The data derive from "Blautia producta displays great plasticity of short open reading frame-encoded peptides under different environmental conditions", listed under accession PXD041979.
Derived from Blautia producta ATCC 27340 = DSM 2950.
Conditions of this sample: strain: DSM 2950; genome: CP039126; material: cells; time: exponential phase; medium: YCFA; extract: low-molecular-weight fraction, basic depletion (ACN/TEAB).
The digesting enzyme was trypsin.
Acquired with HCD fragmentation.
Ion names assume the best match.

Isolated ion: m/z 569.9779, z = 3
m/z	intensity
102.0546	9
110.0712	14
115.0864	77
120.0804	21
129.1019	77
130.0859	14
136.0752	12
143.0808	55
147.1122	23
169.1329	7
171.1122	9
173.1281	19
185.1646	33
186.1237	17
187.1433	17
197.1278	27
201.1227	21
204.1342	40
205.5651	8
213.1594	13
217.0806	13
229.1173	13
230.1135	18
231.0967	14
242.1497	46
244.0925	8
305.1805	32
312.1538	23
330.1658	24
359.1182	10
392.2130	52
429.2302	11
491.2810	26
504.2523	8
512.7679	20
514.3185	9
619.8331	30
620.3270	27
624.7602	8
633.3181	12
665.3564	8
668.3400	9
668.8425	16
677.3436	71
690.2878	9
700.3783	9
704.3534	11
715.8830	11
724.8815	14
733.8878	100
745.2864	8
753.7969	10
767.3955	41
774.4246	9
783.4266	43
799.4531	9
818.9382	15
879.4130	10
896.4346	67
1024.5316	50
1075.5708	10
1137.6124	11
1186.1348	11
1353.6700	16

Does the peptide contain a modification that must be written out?
Nope.

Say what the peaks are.
147.1122  y1 +K
204.1342  y2 +G
305.1805  y3 +T
392.2130  y4 +S
491.2810  y5 +V
620.3270  y6 +E
767.3955  y7 +F
896.4346  y8 +E
1024.5316  y9 +K
512.7679  y9++
1137.6124  y10 +L
619.8331  y11++ +T
1353.6700  y12 +D
677.3436  y12++
733.8878  y13++ +L
783.4266  y14++ +V
818.9382  y15++ +A
143.0808  b2 +AA
242.1497  b3 +V
129.1019  y1-H2O
130.0859  y1-NH3
186.1237  y2-H2O
879.4130  y8-NH3
504.2523  y9-NH3++
668.3400  y12-H2O++
668.8425  y12-NH3++
724.8815  y13-H2O++
774.4246  y14-H2O++
115.0864  a2
171.1122  internal AV
185.1646  internal VL-CO
201.1227  internal LD-CO
213.1594  internal VL
217.0806  internal DT
229.1173  internal LD
312.1538  internal LDT-H2O
330.1658  internal LDT
429.2302  internal VLDT
102.0546  imm E
120.0804  imm F

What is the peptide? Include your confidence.
AAVLDTLKEFEVSTGK
Probability correct: 0.99

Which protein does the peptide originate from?
Citrate lyase acyl carrier protein (citD, A0ABX6J562), residues 46 to 61.

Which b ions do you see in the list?
b2 and b3.